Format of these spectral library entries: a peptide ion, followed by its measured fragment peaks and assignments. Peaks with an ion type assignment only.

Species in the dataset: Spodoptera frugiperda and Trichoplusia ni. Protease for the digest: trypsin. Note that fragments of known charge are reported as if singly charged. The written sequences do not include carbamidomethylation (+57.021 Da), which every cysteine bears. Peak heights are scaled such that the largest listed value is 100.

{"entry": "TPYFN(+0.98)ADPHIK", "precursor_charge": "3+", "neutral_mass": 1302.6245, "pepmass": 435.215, "mz_array": [494.310, 136.076, 247.658, 235.119, 795.398, 129.103, 397.255, 120.081, 233.129, 251.150, 147.113, 261.123, 171.112, 260.197, 348.203, 449.167, 223.155, 362.172, 523.217, 199.109, 624.270, 942.480, 130.086, 408.193, 680.368, 509.242, 481.248], "intensity_array": [100, 99, 82, 73, 53, 43, 41, 40, 31, 30, 28, 24, 24, 20, 19, 18, 17, 17, 17, 17, 16, 15, 10, 7, 6, 6, 5], "assignment": ["y4+", "immonium Y", "y4++", "int. PH", "y7+", "y1-H2O+", "y3+", "immonium F", "int. PY-CO", "int. HI", "y1+", "int. PY", "a2+", "y2+", "int. PHI", "int. FN(+0.98)AD", "int. HI-CO", "b3+", "int. PYFN(+0.98)", "b2+", "b5+", "y8+", "y1-NH3+", "int. PYF", "y6+", "b4+", "a4+"]}
Conf.: 0.99

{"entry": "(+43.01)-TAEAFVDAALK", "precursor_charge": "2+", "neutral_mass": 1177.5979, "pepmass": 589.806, "mz_array": [763.440, 834.477, 963.517, 198.088, 120.081, 616.365, 345.141, 173.092, 201.088, 1034.552, 517.300, 416.178, 331.236, 145.061, 272.124, 402.275, 147.113, 260.198], "intensity_array": [100, 100, 57, 55, 48, 44, 43, 36, 30, 28, 27, 22, 17, 17, 9, 8, 6, 5], "assignment": ["y7+", "y8+", "y9+", "b2-H2O+", "immonium F", "y6+", "b3+", "int. AE-CO", "int. AE", "y10+", "y5+", "b4+", "y3+", "b1+", "int. AEA", "y4+", "y1+", "y2+"]}
Conf.: 0.90

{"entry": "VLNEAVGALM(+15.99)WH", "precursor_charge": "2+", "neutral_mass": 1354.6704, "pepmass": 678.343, "mz_array": [730.336, 900.452, 829.402, 185.165, 315.130, 342.157, 244.093, 213.160, 156.077, 666.336, 602.278, 228.135, 489.192, 765.409, 327.202, 1143.510, 159.092], "intensity_array": [100, 72, 57, 43, 31, 30, 29, 28, 26, 26, 10, 9, 9, 9, 7, 7, 6], "assignment": ["y6+", "y8+", "y7+", "a2+", "int. NEA", "y2+", "int. NE", "b2+", "y1+", "b7-NH3+", "y4+", "int. LN", "y3+", "y7-CH4SO+", "b3+", "y10+", "immonium W"]}
Conf.: 0.98

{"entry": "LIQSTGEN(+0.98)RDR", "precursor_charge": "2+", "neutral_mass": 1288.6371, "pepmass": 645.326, "mz_array": [1289.647, 1115.545, 175.119, 1063.478, 1046.449, 199.181, 918.391, 1176.571, 636.324, 446.247, 227.175, 831.360, 355.234], "intensity_array": [100, 5, 4, 4, 4, 4, 3, 3, 2, 1, 1, 1, 1], "assignment": ["prec+", "b10+", "y1+", "y9+", "y9-NH3+", "a2+", "y8-NH3+", "y10+", "prec-H2O++", "y3+", "b2+", "y7-NH3+", "b3+"]}
Conf.: 0.95